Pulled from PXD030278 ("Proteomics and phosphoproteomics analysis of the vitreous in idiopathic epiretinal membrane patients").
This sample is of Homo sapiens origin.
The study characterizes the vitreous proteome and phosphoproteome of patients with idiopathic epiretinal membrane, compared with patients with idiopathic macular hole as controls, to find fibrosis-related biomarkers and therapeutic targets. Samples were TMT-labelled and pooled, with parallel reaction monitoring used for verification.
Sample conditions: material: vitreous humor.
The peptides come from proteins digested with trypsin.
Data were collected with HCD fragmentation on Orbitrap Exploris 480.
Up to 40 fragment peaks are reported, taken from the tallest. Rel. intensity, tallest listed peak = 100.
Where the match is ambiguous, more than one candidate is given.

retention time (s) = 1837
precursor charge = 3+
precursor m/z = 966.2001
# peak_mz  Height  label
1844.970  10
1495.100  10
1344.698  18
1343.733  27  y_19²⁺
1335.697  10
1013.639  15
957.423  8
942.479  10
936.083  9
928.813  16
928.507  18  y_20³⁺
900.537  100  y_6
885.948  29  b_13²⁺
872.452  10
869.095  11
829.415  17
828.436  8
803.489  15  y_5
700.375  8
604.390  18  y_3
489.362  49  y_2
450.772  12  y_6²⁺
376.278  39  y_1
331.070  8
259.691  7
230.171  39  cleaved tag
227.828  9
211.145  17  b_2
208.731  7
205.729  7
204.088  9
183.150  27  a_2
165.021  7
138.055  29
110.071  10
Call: LPPTTTC[Carbamidomethyl]QQQK[TMT6plex]EELLPAQDIK[TMT6plex] (90%)
Chemical formula: C121[13C]8H216N30[15N]2O40S; Precursor mass error: +0.1 ppm; Backbone bonds with an ion: 8 of 20; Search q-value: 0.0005; Taxon: Homo sapiens; Precursor neutral mass: 2895.578 Da